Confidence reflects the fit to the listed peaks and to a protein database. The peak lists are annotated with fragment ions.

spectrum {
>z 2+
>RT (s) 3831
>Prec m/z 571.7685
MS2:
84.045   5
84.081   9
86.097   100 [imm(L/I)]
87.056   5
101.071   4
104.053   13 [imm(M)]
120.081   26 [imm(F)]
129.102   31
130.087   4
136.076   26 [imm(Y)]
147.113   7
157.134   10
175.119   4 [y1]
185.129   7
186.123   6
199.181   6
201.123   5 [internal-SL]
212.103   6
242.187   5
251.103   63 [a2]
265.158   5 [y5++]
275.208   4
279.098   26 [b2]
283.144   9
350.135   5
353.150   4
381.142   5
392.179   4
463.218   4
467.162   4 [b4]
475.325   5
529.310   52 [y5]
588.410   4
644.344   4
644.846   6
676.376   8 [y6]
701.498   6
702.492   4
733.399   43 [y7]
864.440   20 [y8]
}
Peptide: DYMGFPSLGR, probability 99%
Modifications: none
Formula: C51H75N13O15S
Calculated mass: 1141.5226 Da
Explained intensity: 70%

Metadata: In terms of species, the sample is from Maribacter sp. MAR_2009_72. The sample: strain: MAR_2009_72 (DSM 29384); material: cells; medium: HaHa_100V with 0.3 g/L casamino acids; treatment: galactose; dose: 2 g/L; time: harvest at OD600 0.25. Protein digestion was performed with trypsin. Peptides were fragmented with HCD and the spectra were recorded on Q Exactive HF.